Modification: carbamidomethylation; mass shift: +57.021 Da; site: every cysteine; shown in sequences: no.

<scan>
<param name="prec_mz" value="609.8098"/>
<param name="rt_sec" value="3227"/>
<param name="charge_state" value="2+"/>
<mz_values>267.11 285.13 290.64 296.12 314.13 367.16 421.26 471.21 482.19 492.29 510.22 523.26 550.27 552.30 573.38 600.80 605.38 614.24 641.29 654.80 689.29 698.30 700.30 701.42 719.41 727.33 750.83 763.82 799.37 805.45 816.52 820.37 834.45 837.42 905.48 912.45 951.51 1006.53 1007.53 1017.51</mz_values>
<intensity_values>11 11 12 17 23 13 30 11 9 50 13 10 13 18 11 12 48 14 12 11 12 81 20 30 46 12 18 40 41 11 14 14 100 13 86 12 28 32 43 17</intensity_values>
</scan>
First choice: DPTADNLAVFR (confidence 99%)
Mods: none; Theoretical neutral mass: 1217.6041 Da; Matched intensity: 50%; Cleavages seen: 8 of 10; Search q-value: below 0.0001
Explained peaks:
296.12 b3-H2O
314.13 b3
367.16 b4-H2O
421.26 y3
482.19 b5-H2O
492.29 y4
552.30 y10^2
600.80 parent-H2O^2
605.38 y5
614.24 b6
719.41 y6
727.33 b7
834.45 y7
905.48 y8
1006.53 y9

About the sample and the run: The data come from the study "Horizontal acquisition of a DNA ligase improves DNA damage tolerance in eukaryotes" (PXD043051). Organism: Adineta vaga. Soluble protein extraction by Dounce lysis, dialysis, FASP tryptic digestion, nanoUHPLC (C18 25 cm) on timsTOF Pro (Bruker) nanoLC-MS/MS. The peptides come from proteins digested with trypsin. Mass spectrometer: timsTOF Pro.